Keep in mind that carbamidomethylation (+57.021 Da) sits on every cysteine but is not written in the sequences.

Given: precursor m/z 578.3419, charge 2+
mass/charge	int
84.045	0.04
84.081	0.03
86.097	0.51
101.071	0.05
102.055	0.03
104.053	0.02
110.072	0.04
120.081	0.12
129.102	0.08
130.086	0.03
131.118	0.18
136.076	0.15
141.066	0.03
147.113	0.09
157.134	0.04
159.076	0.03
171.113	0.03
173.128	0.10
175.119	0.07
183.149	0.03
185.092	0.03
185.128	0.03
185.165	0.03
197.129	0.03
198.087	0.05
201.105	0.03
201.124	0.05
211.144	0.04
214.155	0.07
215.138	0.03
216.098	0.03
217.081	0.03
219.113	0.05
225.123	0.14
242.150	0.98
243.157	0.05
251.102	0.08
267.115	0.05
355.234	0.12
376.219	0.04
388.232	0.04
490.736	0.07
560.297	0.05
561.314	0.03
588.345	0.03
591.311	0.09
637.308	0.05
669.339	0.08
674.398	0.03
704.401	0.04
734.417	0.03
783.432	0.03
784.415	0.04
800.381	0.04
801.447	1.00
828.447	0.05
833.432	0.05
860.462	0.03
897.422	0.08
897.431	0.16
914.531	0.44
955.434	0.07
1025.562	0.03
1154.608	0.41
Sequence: LQLPLSQTQK [secure]
Formula: C51H90N14O16; Matched intensity: 62%; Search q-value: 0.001; Precursor neutral mass: 1154.669 Da; Order not shown by the fragments: L1-Q2, P4-L5, S6-Q7, T8-Q9
What each peak is:
147.113: y1+
376.219: y3+
591.311: y5+
801.447: y7+
914.531: y8+
242.150: b2+
355.234: b3+
129.102: y1-H2O+
130.086: y1-NH3+
783.432: y7-H2O+
784.415: y7-NH3+
1025.562: y9-NH3+
225.123: b2-NH3+
214.155: a2+
173.128: LS-CO internal
183.149: LP-CO internal
198.087: SQ-H2O internal
201.124: LS internal
211.144: LP internal
216.098: SQ internal
84.045: Q-NH3 immonium
84.081: K-NH3 immonium
86.097: L/I immonium
101.071: Q immonium

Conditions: This one is from Arabidopsis thaliana. The sample: strain: Col-0; material: root; treatment: biotin 150 µM, 1 h; extract: streptavidin pull-down of biotinylated proteins. Enzymatic digestion was performed using trypsin. The instrument used was Q Exactive HF. The software merged each recognised isotope cluster into one peak at charge 1.